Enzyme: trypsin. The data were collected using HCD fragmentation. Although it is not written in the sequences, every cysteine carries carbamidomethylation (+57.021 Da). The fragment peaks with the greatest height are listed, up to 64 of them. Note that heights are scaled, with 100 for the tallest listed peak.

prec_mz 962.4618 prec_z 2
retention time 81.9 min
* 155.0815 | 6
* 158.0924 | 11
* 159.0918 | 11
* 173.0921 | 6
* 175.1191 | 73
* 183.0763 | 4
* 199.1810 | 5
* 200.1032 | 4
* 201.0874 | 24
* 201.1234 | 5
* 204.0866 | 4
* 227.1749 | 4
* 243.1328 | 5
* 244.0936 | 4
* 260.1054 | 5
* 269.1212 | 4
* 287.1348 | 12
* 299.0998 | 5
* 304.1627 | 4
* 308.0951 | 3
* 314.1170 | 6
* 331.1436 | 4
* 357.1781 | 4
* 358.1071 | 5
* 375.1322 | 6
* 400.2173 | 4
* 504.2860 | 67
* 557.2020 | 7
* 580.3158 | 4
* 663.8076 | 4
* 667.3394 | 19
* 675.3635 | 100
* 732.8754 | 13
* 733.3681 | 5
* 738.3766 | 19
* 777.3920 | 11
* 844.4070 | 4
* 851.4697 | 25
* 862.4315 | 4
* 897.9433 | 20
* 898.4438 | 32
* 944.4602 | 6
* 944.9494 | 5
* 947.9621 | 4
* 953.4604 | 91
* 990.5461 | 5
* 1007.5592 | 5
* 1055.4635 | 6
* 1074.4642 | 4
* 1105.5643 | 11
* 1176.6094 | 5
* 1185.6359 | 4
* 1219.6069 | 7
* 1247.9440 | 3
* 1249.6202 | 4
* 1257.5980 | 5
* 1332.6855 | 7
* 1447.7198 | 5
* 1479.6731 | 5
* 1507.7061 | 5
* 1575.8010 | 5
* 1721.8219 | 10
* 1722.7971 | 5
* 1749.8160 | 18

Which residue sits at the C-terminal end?
R, that is, arginine.

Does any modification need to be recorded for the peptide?
No, nothing to report.

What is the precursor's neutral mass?
Subtract 1.00728 from the m/z and multiply the result by 2: 1922.909 Da.

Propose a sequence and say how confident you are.
EAMQDLNDRLASYLER - 99%

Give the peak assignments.
675.3635 (y11^2), 953.4604 (parent-H2O^2), 175.1191 (y1), 504.2860 (y8^2), 898.4438 (y15^2 isotope), 851.4697 (y7), 201.0874 (b2), 897.9433 (y15^2), 667.3394 (y5), 738.3766 (y6), 1749.8160 (b15), 732.8754 (y12^2), 287.1348 (y2-NH3), 158.0924 (y1-NH3), 1105.5643 (y9-NH3), 1721.8219 (a15), 557.2020 (b5-H2O), 1332.6855 (y11-NH3), 1219.6069 (y10-NH3), 314.1170 (b3-H2O), 173.0921 (a2), 375.1322 (internal MQD), 1055.4635 (b9-H2O), 1007.5592 (y8), 243.1328 (internal LE), 1447.7198 (y12-NH3), 1257.5980 (b11), 1575.8010 (y13-NH3), 990.5461 (y8-NH3), 260.1054 (internal MQ), 1507.7061 (b13), 357.1781 (internal QDL), 580.3158 (y4), 304.1627 (y2), 183.0763 (b2-H2O), 244.0936 (internal QD), 862.4315 (y14^2), 400.2173 (y3-NH3), 663.8076 (b12-H2O^2), 331.1436 (internal AMQ)

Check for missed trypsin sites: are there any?
Cleavage did not occur after R9; the total is 1.

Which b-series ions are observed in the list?
b2, b11, b13 and b15.

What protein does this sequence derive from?
Keratin 18 (KRT18, A0A9L0QY80), residues 90 to 105 (not unique: other genes encoding it, 1).